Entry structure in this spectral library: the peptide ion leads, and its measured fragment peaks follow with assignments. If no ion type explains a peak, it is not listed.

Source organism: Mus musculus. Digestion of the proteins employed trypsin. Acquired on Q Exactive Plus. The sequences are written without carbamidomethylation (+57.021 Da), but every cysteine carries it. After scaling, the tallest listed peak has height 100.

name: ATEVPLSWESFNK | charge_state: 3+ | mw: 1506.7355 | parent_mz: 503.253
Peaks
  (120.081,39) Imm-F
  (129.102,53) y1-H2O
  (130.086,11) y1-NH3
  (145.097,38) a2
  (147.112,20) y1
  (155.081,30) b2-H2O
  (159.091,100) Imm-W
  (173.092,27) b2
  (183.113,9) int. LS-H2O
  (183.149,45) int. PL-CO
  (201.123,25) int. LS
  (207.112,11) int. SF-CO
  (211.144,32) int. PL
  (213.086,4) int. TE-H2O
  (229.117,10) int. EV
  (231.097,16) int. TE
  (235.106,5) int. SF
  (244.129,16) y2-NH3
  (246.123,21) int. SW-CO
  (261.155,46) y2
  (274.117,16) int. SW
  (280.166,18) int. PLS-H2O
  (284.123,46) b3-H2O
  (298.175,22) int. PLS
  (302.135,34) b3
  (316.128,4) int. WE
  (373.204,13) a4
  (383.191,10) b4-H2O
  (397.177,12) y6-NH3^2+
  (401.201,28) b4
  (403.163,9) int. SWE
  (408.224,16) y3
  (470.262,5) a5
  (480.244,5) b5-H2O
  (495.255,67) y4
  (498.253,13) b5
  (545.272,11) y9-H2O^2+
  (554.275,9) y9^2+
  (606.289,21) y5-H2O
  (624.297,65) y5
  (810.375,26) y6
  (879.396,8) y7-H2O
  (897.408,36) y7
  (1010.484,5) y8
Conf.: confident, 99%

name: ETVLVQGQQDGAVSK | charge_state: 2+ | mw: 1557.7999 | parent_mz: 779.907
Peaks
  (129.101,10) y1-H2O
  (147.112,12) y1
  (173.128,7) int. TV-CO
  (185.165,13) int. VL-CO
  (201.122,13) int. TV
  (213.086,39) b2-H2O
  (213.158,23) int. VL
  (228.133,14) int. VQ
  (231.098,15) b2
  (234.144,23) y2
  (312.154,78) b3-H2O
  (314.205,9) int. TVL
  (330.165,54) b3
  (333.211,13) y3
  (415.256,13) a4
  (425.237,37) b4-H2O
  (443.248,34) b4
  (461.269,34) y5
  (542.314,6) b5
  (576.291,10) y6
  (687.330,7) y7-NH3
  (889.434,100) y9
  (999.481,9) y10-H2O
  (1000.469,56) y10-NH3
  (1017.500,50) y10
  (1116.562,56) y11
  (1229.651,35) y12
Conf.: confident, 99%

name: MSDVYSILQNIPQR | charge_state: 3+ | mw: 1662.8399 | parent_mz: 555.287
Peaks
  (136.076,41) Imm-Y
  (175.119,57) y1
  (200.618,11) y3^2+
  (334.108,27) b3
  (383.207,23) y3-NH3
  (400.229,100) y3
  (513.314,9) y4
  (627.357,47) y5
  (738.390,12) y6-NH3
  (755.412,45) y6
  (868.507,31) y7
Conf.: confident, 99%